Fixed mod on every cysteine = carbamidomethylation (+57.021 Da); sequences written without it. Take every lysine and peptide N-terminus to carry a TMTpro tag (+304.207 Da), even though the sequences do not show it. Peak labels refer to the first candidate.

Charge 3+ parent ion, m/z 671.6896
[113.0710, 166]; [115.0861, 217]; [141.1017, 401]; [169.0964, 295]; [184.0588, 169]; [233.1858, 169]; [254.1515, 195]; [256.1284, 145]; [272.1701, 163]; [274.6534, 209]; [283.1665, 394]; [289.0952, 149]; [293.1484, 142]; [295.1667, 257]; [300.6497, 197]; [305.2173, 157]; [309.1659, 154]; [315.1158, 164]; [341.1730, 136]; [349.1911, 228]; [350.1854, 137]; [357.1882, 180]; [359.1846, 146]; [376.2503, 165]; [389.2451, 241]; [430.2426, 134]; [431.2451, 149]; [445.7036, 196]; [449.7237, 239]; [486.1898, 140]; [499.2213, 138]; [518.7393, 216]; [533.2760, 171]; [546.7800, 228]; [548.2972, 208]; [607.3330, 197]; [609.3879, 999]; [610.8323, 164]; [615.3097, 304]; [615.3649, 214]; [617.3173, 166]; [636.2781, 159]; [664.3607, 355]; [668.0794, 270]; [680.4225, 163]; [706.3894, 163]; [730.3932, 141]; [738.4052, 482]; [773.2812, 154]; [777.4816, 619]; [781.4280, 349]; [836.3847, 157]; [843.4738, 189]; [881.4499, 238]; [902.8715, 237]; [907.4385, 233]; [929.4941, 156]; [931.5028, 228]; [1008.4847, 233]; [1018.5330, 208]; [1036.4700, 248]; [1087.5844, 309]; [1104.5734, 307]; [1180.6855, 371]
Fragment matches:
609.39 → y3 +ASK
680.42 → y4 +A
777.48 → y5 +P
389.25 → y5 2+
548.30 → b2 +EN
836.38 → b4 +CQ
907.44 → b5 +A
1036.47 → b6 +E
Rank 1: ENCQAELSPAASK
ID confidence: near certain
Molecular formula: C72[13C]14H143N19[15N]4O29S
Share of listed intensity explained: 19%
Bond coverage: 7 of 12
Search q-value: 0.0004
Source protein: Very large A-kinase anchor protein (CRYBG3, Q68DQ2)
Species: Homo sapiens
Precursor neutral mass: 2012.047 Da
Order taken from the database: E1-N2, C3-Q4, L7-S8, A11-K13

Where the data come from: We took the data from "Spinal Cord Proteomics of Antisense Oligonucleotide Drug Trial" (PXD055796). Taxonomy: Homo sapiens. Experimental condition: run type: fraction series; material: spinal cord tissue; extract: high-pH reversed-phase peptide fraction; fraction: 60. Peptides were generated by digestion with trypsin. Which instrument and fragmentation? Orbitrap Astral and HCD.